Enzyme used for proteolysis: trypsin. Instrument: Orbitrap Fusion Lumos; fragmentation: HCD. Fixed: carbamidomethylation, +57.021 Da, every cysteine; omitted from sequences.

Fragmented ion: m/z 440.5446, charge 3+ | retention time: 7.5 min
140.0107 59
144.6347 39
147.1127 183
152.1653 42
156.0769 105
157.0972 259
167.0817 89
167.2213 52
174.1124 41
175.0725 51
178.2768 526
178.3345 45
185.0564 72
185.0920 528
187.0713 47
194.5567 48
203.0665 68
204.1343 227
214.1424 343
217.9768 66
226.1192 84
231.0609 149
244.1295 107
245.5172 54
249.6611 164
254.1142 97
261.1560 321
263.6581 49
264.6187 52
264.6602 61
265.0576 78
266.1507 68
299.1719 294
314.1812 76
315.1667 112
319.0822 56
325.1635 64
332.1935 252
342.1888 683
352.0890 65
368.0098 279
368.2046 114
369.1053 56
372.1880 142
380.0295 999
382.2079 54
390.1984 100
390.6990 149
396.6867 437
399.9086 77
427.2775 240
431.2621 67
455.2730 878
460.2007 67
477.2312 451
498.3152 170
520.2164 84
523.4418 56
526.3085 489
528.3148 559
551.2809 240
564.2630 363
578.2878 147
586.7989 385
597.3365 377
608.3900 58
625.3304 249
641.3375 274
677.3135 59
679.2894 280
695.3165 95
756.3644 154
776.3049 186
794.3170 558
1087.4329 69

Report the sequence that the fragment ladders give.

Precursor neutral mass is 1318.612 Da (m/z 440.5446, charge state 3+).

The y series is read from the C-terminus and starts from water plus a proton (19.018):
y1 147.1127: +128.0949 = K
y2 261.1560: +114.0433 = N
y3 390.1984: +129.0424 = E
y4 477.2312: +87.0328 = S
y5 564.2630: +87.0318 = S
y6 679.2894: +115.0264 = D
y7 794.3170: +115.0276 = D
What is left from the last y ion to MH+: 525.30 = an unresolved gap

The b series goes from the N-terminus, and its starting value is a proton (1.007):
b? 342.1888: +341.1815 = an unresolved gap
b? 455.2730: +113.0842 = L/I
b? 526.3085: +71.0355 = A
b? 641.3375: +115.0290 = D
b? 756.3644: +115.0269 = D

Result: {341.1815}LADDSSENK, incomplete where a mass is shown. L = Leu or Ile.

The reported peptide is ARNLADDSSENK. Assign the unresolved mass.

ARN accounts for the 341.1815 gap (calc. 341.181).
The peptide's calculated mass is 1318.611 Da.

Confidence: 0.99
Fragment ions:
m/z 147.1127: y1
m/z 244.1295: y2-NH3
m/z 261.1560: y2
m/z 263.6581: b5++
m/z 299.1719: internal NLA
m/z 325.1635: b3-NH3
m/z 342.1888: b3
m/z 372.1880: y3-H2O
m/z 390.1984: y3
m/z 427.2775: a4
m/z 455.2730: b4
m/z 460.2007: y4-NH3
m/z 477.2312: y4
m/z 498.3152: a5
m/z 526.3085: b5
m/z 564.2630: y5
m/z 641.3375: b6
m/z 679.2894: y6
m/z 756.3644: b7
m/z 776.3049: y7-H2O
m/z 794.3170: y7